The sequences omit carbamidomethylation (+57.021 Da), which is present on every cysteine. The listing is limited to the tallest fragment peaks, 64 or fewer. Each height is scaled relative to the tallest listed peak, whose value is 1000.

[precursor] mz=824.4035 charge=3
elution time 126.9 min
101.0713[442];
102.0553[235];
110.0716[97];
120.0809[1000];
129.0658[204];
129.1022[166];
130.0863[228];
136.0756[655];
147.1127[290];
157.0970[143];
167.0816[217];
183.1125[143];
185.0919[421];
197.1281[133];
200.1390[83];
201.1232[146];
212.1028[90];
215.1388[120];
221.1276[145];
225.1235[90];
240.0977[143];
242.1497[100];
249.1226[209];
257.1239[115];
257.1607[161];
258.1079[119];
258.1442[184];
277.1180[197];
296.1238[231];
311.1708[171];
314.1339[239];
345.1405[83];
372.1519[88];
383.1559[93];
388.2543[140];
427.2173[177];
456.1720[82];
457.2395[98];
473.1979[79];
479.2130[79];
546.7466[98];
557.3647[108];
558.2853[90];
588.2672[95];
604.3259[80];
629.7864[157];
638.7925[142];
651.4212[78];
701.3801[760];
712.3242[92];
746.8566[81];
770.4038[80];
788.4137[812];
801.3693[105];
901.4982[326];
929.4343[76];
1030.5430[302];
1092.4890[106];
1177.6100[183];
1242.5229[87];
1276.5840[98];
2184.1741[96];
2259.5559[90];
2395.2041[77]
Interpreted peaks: y1 = 147.1127, y3 = 388.2543, y5 = 604.3259, y6 = 701.3801, y7 = 788.4137, y8 = 901.4982, y9 = 1030.5430, y10 = 1177.6100, b2 = 201.1232, b4 = 457.2395, b5 = 558.2853, b7 = 801.3693, b8 = 929.4343, b9 = 1092.4890, y1-H2O = 129.1022, y1-NH3 = 130.0863, y2-H2O = 257.1607, y2-NH3 = 258.1442, y7-H2O = 770.4038, b2-H2O = 183.1125, b3-H2O = 311.1708, b11-H2O = 1276.5840, SP-CO internal = 157.0970, SP-H2O internal = 167.0816, SP internal = 185.0919, TF-CO internal = 221.1276, EQ-H2O internal = 240.0977, LQ internal = 242.1497, TF internal = 249.1226, QQ internal = 257.1239, EQ internal = 258.1079, FE internal = 277.1180, PSE-H2O internal = 296.1238, PSE internal = 314.1339, TNE internal = 345.1405, NEQ internal = 372.1519, EISP internal = 427.2173, QTNE internal = 473.1979, TTFE internal = 479.2130, imm. Q = 101.0713, imm. E = 102.0553, imm. F = 120.0809, imm. Y = 136.0756
Peptide call: VTQQTNEQYTTFEISPSELQK
How sure: firm, 99%
Elemental formula: C107H167N27O40
Monoisotopic mass: 2470.1864 Da
Explained intensity: 82%
Taxon: Brugia malayi
Order not shown by the fragments: V1-T2, N6-E7, S17-E18, L19-Q20

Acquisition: The origin of the sample is Brugia malayi. The sample: material: whole worms; time: adult male; treatment: PNGase F deglycosylation in 18O water; extract: total tryptic peptides (no enrichment). Digestion of the proteins employed trypsin. Instrument used: Q Exactive.